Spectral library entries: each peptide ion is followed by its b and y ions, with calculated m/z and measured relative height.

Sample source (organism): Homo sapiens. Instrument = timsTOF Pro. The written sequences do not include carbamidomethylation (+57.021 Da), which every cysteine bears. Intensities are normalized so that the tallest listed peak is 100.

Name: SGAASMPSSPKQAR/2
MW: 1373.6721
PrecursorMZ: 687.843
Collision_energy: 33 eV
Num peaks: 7
216.098 100 b3+
246.156 85 y2+
502.310 79 y4+
689.292 44 b8+
1001.472 59 b11+
1159.589 30 y11+
1230.626 59 y12+

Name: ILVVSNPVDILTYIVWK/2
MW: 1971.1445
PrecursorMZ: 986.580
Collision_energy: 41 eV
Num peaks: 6
326.244 57 b3+
425.312 73 b4+
432.261 66 y3+
512.344 55 b5+
626.387 57 b6+
1035.624 100 y8+

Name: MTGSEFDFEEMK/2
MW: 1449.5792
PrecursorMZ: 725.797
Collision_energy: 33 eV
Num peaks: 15
233.095 38 b2+
278.153 45 y2+
377.149 42 b4+
407.196 36 y3+
506.192 100 b5+
536.238 46 y4+
683.307 33 y5+
768.287 42 b7+
798.334 34 y6+
945.402 44 y7+
1074.445 23 y8+
1161.477 10 y9+
1173.440 14 b10+
1218.498 19 y10+
1319.546 20 y11+

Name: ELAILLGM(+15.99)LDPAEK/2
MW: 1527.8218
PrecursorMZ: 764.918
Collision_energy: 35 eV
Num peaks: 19
243.134 49 b2+
314.171 48 b3+
427.255 60 b4+
444.245 100 y4+
540.339 78 b5+
559.272 29 y5+
653.423 7 b6+
672.356 24 y6+
710.445 16 b7+
819.392 26 y7+
857.480 30 b8+
876.413 38 y8+
970.564 24 b9+
989.497 61 y9+
1085.591 21 b10+
1102.581 17 y10+
1215.665 8 y11+
1253.681 26 b12+
1286.702 3 y12+

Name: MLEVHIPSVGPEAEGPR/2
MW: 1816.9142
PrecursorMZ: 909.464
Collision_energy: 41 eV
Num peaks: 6
473.243 100 b4+
658.315 49 y6+
820.439 94 b7+
911.458 78 y9+
998.490 41 y10+
1063.560 38 b10+

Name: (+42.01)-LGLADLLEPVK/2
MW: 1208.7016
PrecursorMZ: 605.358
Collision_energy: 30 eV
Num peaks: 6
343.234 100 y3+
472.277 95 y4+
585.361 100 y5+
813.472 69 y7+
884.509 17 y8+
997.593 81 y9+

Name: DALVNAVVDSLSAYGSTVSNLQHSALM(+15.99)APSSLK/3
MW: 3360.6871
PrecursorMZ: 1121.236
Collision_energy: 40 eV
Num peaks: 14
300.155 74 b3+
399.224 100 b4+
513.267 28 b5+
531.314 40 y5+
579.303 36 y11++
584.304 37 b6+
602.351 41 y6+
683.372 73 b7+
782.441 34 b8+
800.412 25 y15++
933.507 27 y9+
984.500 14 b10+
1133.063 26 y22++
1184.616 29 b12+

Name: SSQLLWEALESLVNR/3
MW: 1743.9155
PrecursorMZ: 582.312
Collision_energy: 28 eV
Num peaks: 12
303.130 73 b3+
388.230 53 y3+
416.214 56 b4+
501.314 61 y4+
529.298 52 b5+
588.346 100 y5+
715.377 33 b6+
717.389 67 y6+
830.473 60 y7+
844.420 52 b7+
901.510 47 y8+
915.457 37 b8+

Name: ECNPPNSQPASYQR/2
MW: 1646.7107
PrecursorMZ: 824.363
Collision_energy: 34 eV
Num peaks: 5
404.123 44 b3+
501.176 83 b4+
721.363 100 y6+
927.362 47 b8+
1050.496 41 y9+

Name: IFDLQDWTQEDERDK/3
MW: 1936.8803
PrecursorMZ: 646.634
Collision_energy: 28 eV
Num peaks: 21
261.160 73 b2+
274.145 42 y4++
376.187 32 b3+
418.241 29 y3+
489.271 35 b4+
547.283 43 y4+
603.773 47 y9++
617.329 44 b5+
661.286 15 y10++
662.310 40 y5+
725.316 28 y11++
732.356 55 b6+
781.858 42 y12++
791.353 29 y6+
839.371 100 y13++
912.905 83 y14++
918.436 31 b7+
919.412 23 y7+
1020.459 23 y8+
1206.539 17 y9+
1321.566 28 y10+

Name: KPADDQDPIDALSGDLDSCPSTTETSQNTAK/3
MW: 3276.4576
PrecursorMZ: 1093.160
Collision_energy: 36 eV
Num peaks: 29
527.246 68 b5+
561.299 61 y5+
583.770 57 b11++
632.804 73 y12++
640.312 100 b12++
648.331 47 y6+
655.305 51 b6+
683.828 40 b13++
712.820 90 y13++
749.379 50 y7+
756.336 46 y14++
770.332 54 b7+
813.849 70 y15++
870.391 55 y16++
883.908 56 b17++
927.424 62 b18++
927.905 56 y17++
979.469 5 y9+
980.468 35 b9+
999.931 96 y19++
1007.439 46 b19++
1056.474 48 y20++
1095.495 66 b10+
1166.532 41 b11+
1167.549 5 y11+
1254.574 39 y24++
1264.602 52 y12+
1279.616 52 b12+
1366.649 10 b13+

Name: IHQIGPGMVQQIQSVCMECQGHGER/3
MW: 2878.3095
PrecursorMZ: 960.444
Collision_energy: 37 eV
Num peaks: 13
361.183 100 y3+
379.209 70 b3+
549.314 33 b5+
632.237 49 y10++
683.322 85 y6+
725.287 41 y12++
834.429 28 b8+
843.353 55 y7+
933.497 72 b9+
972.395 36 y8+
1061.556 52 b10+
1194.519 15 y21++
1315.091 46 y23++

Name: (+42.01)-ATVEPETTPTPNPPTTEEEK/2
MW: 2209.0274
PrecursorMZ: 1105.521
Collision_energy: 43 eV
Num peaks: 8
314.171 81 b3+
405.198 36 y3+
443.214 100 b4+
540.266 22 b5+
770.357 19 b7+
871.404 40 b8+
930.441 60 y8+
1339.638 46 y12+

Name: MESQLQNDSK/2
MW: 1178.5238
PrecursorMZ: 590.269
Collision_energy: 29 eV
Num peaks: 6
234.145 100 y2+
349.172 53 y3+
463.215 81 y4+
591.273 54 y5+
704.357 65 y6+
919.448 81 y8+